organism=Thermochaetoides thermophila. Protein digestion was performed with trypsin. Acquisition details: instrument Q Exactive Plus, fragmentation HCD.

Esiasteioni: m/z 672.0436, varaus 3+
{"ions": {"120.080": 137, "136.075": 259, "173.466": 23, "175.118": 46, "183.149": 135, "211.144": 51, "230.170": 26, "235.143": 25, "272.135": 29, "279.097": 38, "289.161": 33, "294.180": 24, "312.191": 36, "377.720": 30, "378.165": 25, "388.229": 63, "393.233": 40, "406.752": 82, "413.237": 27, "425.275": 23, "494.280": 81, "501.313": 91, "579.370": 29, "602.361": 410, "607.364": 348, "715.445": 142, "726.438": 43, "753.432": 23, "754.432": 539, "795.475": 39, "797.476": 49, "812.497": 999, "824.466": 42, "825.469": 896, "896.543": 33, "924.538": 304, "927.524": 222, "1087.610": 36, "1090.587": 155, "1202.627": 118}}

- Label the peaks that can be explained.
  y1+ 175.118, y2+ 289.161, y3+ 388.229, y4+ 501.313, y5+ 602.361, y6+ 715.445, y7+ 812.497, y7++ 406.752, y8+ 927.524, y9+ 1090.587, b1+ 393.233, b2+ 494.280, b3+ 607.364, b4+ 754.432, b5+ 825.469, b6+ 924.538, b7+ 1087.610, b8+ 1202.627, y2-NH3+ 272.135, y7-NH3+ 795.475, a3+ 579.370, a4+ 726.438, a5+ 797.476, a6+ 896.543, PI-CO internal 183.149, PI internal 211.144, YD internal 279.097, PIT-H2O internal 294.180, PIT internal 312.191, VYD internal 378.165, PITL internal 425.275, Imm-F 120.080, Imm-Y 136.075, intact tag 230.170

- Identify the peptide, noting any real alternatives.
  [TMT6plex]-YTLFAVYDPITLVNR (secure, 99%)

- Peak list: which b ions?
  b1, b2, b3, b4, b5, b6, b7 and b8.